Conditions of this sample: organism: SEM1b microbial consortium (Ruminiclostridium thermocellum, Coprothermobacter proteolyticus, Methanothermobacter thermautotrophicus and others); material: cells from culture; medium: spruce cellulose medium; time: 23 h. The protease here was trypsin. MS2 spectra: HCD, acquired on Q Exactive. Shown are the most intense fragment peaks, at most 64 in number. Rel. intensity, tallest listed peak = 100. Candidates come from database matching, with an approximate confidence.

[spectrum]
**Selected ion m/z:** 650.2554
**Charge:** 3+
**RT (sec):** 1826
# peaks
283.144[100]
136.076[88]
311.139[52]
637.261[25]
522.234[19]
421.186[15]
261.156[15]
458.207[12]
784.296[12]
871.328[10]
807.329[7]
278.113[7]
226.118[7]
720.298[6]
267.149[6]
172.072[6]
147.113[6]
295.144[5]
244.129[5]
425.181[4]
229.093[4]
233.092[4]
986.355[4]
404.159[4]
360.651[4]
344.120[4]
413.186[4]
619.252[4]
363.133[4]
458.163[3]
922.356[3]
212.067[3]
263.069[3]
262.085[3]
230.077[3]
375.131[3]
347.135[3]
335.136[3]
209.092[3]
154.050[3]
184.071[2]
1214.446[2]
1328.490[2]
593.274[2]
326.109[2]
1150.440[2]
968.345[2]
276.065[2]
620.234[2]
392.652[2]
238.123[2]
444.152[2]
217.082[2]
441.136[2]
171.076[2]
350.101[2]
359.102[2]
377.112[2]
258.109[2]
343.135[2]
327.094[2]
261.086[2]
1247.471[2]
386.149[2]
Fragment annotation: 147.113 y1 +K; 261.156 y2 +N; 421.186 y3 +C[Carbamidomethyl]; 522.234 y4 +T; 637.261 y5 +D; 784.296 y6 +M[Oxidation]; 392.652 y6^2; 871.328 y7 +S; 986.355 y8 +D; 1214.446 y11 +GGN; 1328.490 y12 +N; 311.139 b2 +YF; 458.207 b3 +F; 244.129 y2-NH3; 404.159 y3-NH3; 619.252 y5-H2O; 620.234 y5-NH3; 720.298 y6-CH4SO; 360.651 y6-CH4SO^2; 807.329 y7-CH4SO; 922.356 y8-CH4SO; 968.345 y8-H2O; 1150.440 y11-CH4SO; 283.144 a2; 172.072 internal NG; 217.082 internal DT; 229.093 internal NGG; 230.077 internal ND; 262.085 internal TC[Carbamidomethyl]; 263.069 internal M[Oxidation]D; 267.149 internal FF-CO; 278.113 internal YN; 295.144 internal FF; 335.136 internal YNG; 343.135 internal NGGN; 344.120 internal GGND; 350.101 internal DSM[Oxidation]; 359.102 internal DTC[Carbamidomethyl]-H2O; 377.112 internal DTC[Carbamidomethyl]; 425.181 internal FYN; 136.076 Imm-Y
Top hit: YFFYNGGNDSM[Oxidation]DTC[Carbamidomethyl]NK
Chance of being right: 0.99
Calculated mass: 1947.7404 Da | Error: +2.1 ppm | Intensity explained: 88% | Bonds covered: 12 of 15 | Residues whose order the peaks leave open: Y1-F2, G6-N8